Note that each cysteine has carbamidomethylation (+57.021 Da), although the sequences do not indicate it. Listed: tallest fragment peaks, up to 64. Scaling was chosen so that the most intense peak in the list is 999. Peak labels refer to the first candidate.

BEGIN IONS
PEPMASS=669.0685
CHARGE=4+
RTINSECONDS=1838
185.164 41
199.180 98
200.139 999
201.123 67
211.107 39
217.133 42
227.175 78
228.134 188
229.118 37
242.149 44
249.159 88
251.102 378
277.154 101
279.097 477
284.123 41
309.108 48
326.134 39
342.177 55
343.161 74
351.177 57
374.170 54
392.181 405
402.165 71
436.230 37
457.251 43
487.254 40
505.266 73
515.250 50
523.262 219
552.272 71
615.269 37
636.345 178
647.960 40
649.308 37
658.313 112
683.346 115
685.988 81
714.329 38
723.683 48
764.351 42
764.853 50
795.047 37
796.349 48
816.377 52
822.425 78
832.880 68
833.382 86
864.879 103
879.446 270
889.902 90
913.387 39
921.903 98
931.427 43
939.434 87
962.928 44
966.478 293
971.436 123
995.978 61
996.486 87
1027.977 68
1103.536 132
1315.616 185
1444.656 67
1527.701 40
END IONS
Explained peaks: 436.230 y3+ +NFR | 523.262 y4+ +S | 636.345 y5+ +I | 822.425 y6+ +W | 879.446 y7+ +G | 966.478 y8+ +S | 1103.536 y9+ +H | 552.272 y9++ | 1315.616 y11+ +PD | 658.313 y11++ | 1444.656 y12+ +E | 796.349 y13++ +M(ox) | 864.879 y14++ +H | 921.903 y15++ +N | 971.436 y16++ +V | 647.960 y16+++ | 1027.977 y17++ +I | 228.134 b2+ +NI | 343.161 b3+ +D | 649.308 y11-H2O++ | 1527.701 y13-CH4SO+ | 764.351 y13-CH4SO++ | 832.880 y14-CH4SO++ | 889.902 y15-CH4SO++ | 913.387 y15-NH3++ | 939.434 y16-CH4SO++ | 962.928 y16-NH3++ | 995.978 y17-CH4SO++ | 211.107 b2-NH3+ | 326.134 b3-NH3+ | 200.139 a2+ | 199.180 internal LI-CO | 201.123 internal IS | 227.175 internal LI | 229.118 internal ID | 249.159 internal YL-CO | 251.102 internal DY-CO | 277.154 internal YL | 279.097 internal DY | 351.177 internal VNH | 392.181 internal IDY | 505.266 internal IDYL | 764.853 y13-CH4SO++ isotope | 833.382 y14-CH4SO++ isotope | 996.486 y17-CH4SO++ isotope
Likeliest peptide: NIDYLIVNHM(ox)EPDHSGWISNFR
Chance of being right: 0.99
Error: +0.3 ppm
Backbone bonds with an ion: 16 of 21
Precursor neutral mass: 2672.245 Da
Order not shown by the fragments: N1-I2, Y4-L5, P12-D13, N20-R22

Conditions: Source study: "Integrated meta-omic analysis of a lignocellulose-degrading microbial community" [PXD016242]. Sample conditions: organism: SEM1b microbial consortium (Ruminiclostridium thermocellum, Coprothermobacter proteolyticus, Methanothermobacter thermautotrophicus and others); material: cells from culture; medium: spruce cellulose medium; time: 13 h. Proteins were digested with trypsin. Data were collected with HCD fragmentation on Q Exactive.